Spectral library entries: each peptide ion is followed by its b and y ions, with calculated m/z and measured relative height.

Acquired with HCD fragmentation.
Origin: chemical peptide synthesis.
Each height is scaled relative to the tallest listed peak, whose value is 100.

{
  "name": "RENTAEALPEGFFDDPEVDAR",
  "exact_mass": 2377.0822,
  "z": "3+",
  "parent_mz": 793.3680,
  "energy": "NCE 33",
  "ions": [[175.119, 17, "y1"], [246.156, 44, "y2"], [286.643, 4, "b5++"], [343.677, 5, "y6++"], [351.164, 5, "b6++"], [361.183, 10, "y3"], [386.683, 4, "b7++"], [460.251, 9, "y4"], [501.242, 3, "b4"], [572.279, 7, "b5"], [686.347, 100, "y6"], [701.321, 36, "b6"], [747.331, 11, "y13++"], [772.358, 59, "b7"], [801.374, 21, "y7"], [885.442, 98, "b8"], [916.401, 29, "y8"], [1063.469, 33, "y9"], [1111.538, 8, "b10"], [1168.559, 18, "b11"], [1210.537, 8, "y10"], [1267.559, 23, "y11"], [1315.628, 4, "b12"], [1396.602, 6, "y12"], [1493.654, 19, "y13"]]
}

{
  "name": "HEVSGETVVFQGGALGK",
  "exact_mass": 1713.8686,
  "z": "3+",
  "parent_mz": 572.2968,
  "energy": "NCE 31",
  "ions": [[147.113, 14, "y1"], [204.134, 51, "y2"], [267.109, 26, "b2"], [315.682, 6, "y7++"], [317.218, 20, "y3"], [320.140, 3, "b6++"], [366.177, 14, "b3"], [370.664, 7, "b7++"], [388.255, 5, "y4"], [389.216, 31, "y8++"], [420.198, 16, "b8++"], [438.751, 3, "y9++"], [445.277, 13, "y5"], [453.209, 16, "b4"], [469.733, 2, "b9++"], [502.298, 75, "y6"], [510.231, 26, "b5"], [607.296, 6, "b11++"], [630.357, 36, "y7"], [635.807, 4, "b12++"], [639.273, 25, "b6"], [664.318, 3, "b13++"], [699.836, 1, "b14++"], [740.321, 82, "b7"], [756.378, 6, "b15++"], [777.425, 100, "y8"], [839.389, 67, "b8"], [876.494, 53, "y9"], [938.458, 10, "b9"], [975.562, 8, "y10"], [1085.526, 1, "b10"], [1213.585, 1, "b11"], [1398.665, 3, "b14"]]
}

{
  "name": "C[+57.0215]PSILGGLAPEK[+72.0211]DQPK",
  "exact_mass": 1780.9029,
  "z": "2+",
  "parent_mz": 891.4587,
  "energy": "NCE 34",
  "ions": [[147.113, 17, "y1"], [244.166, 24, "y2"], [372.224, 12, "y3"], [487.251, 12, "y4"], [606.317, 5, "y11++"], [628.312, 10, "b6"], [685.334, 6, "b7"], [687.367, 17, "y5"], [816.410, 3, "y6"], [913.463, 93, "y7"], [984.500, 43, "y8"], [1097.584, 11, "y9"], [1154.605, 18, "y10"], [1211.627, 100, "y11"], [1324.711, 68, "y12"], [1437.795, 10, "y13"], [1524.827, 9, "y14"]]
}

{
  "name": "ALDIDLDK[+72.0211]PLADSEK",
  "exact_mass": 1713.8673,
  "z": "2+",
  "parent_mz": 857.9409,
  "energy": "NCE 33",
  "ions": [[147.113, 9, "y1"], [185.128, 26, "b2"], [276.155, 4, "y2"], [300.155, 76, "b3"], [363.187, 14, "y3"], [413.239, 7, "b4"], [478.214, 17, "y4"], [528.266, 13, "b5"], [549.251, 21, "y5"], [641.350, 2, "b6"], [662.336, 5, "y6"], [759.388, 100, "y7"], [956.494, 1, "b8"], [959.504, 35, "y8"], [1074.531, 38, "y9"], [1187.615, 24, "y10"], [1302.642, 43, "y11"], [1415.726, 7, "y12"], [1530.753, 10, "y13"]]
}

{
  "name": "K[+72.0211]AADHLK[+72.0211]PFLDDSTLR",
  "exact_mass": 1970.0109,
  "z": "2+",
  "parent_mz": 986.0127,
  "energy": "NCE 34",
  "ions": [[175.119, 21, "y1"], [272.160, 5, "b2"], [288.203, 4, "y2"], [343.198, 9, "b3"], [458.225, 6, "b4"], [476.283, 23, "y4"], [591.310, 25, "y5"], [595.283, 28, "b5"], [706.337, 6, "y6"], [708.367, 35, "b6"], [757.404, 5, "y12++"], [819.421, 5, "y7"], [908.484, 38, "b7"], [1063.542, 100, "y9"], [1263.658, 36, "y10"], [1265.689, 8, "b10"], [1376.742, 25, "y11"]]
}